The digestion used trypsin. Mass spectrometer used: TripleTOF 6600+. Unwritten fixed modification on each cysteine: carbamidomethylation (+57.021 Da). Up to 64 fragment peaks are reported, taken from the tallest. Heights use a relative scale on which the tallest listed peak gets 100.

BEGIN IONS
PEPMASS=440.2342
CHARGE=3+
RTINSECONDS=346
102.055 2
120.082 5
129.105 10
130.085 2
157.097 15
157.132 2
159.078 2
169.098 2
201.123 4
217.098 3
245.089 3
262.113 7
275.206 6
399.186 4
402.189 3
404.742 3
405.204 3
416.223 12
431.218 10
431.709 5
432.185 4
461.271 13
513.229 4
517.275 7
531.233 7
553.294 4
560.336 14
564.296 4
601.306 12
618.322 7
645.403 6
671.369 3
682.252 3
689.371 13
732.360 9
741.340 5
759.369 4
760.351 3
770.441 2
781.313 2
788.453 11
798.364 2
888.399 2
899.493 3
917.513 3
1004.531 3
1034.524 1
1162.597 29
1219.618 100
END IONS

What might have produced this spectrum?
VGGTSEVEVGEKK [0.99]

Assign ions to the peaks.
imm. E at 102.055 | y1-NH3 at 130.085 | b2 at 157.097 | int(GT) at 159.078 | y2 at 275.206 | y4 at 461.271 | b6-H2O at 513.229 | b6 at 531.233 | y10 2+ at 553.294 | y5 at 560.336 | y12-H2O 2+ at 601.306 | y6-H2O at 671.369 | y6 at 689.371 | b8-H2O at 741.340 | y7-H2O at 770.441 | y7 at 788.453 | y8-H2O at 899.493 | y9 at 1004.531 | y11 at 1162.597 | y12 at 1219.618

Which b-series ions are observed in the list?
b2 and b6.

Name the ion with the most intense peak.
The ion at m/z 1219.618 is y12, corresponding to the last 12 residues (GGTSEVEVGEKK), charge 1+.